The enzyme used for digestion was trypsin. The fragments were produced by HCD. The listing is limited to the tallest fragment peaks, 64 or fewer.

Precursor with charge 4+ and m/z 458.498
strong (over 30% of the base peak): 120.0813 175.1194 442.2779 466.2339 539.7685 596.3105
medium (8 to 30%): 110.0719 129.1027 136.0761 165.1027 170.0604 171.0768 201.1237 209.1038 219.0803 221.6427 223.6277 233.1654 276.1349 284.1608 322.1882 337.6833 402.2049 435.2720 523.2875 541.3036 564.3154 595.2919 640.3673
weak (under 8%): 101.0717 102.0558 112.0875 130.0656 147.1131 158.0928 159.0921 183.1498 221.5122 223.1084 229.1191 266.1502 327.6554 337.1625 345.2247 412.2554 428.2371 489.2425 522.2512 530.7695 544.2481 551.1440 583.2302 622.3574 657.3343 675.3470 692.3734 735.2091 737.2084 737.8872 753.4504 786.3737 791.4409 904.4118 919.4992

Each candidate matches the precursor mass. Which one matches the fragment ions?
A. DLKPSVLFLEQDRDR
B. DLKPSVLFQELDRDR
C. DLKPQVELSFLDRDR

(B)

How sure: high, 99%
Peaks accounted for: [(101.0717, "imm. Q"), (102.0558, "imm. E"), (112.0875, "imm. R-17"), (120.0813, "imm. F"), (158.0928, "y1-17"), (175.1194, "y1"), (201.1237, "a2"), (223.6277, "y3^2"), (229.1191, "b2"), (266.1502, "internal PSV-18"), (276.1349, "internal FQ"), (284.1608, "internal PSV"), (337.6833, "y5^2"), (402.2049, "y6^2"), (412.2554, "internal KPSV"), (428.2371, "y3-18"), (466.2339, "y7^2"), (523.2875, "b5-18"), (539.7685, "y8^2"), (541.3036, "b5"), (544.2481, "y4-17"), (596.3105, "y9^2"), (622.3574, "b6-18"), (640.3673, "b6"), (657.3343, "y5-17"), (737.8872, "y12^2"), (753.4504, "b7"), (786.3737, "y6-17")]